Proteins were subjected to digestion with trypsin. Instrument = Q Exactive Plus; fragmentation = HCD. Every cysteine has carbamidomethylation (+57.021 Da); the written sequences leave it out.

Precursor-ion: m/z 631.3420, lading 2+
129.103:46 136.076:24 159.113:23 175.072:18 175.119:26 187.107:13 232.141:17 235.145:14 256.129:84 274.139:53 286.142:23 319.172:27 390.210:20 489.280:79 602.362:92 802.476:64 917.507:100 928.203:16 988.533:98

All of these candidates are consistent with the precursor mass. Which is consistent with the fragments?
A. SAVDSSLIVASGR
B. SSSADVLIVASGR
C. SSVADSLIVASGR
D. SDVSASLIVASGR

C fits best.

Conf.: secure, 99%
Fragment annotation:
- internal SV-28, 159.113
- b2, 175.072
- y1, 175.119
- internal SV, 187.107
- y2, 232.141
- b3-18, 256.129
- b3, 274.139
- internal VAD, 286.142
- y3, 319.172
- y4, 390.210
- y5, 489.280
- y6, 602.362
- y8, 802.476
- y9, 917.507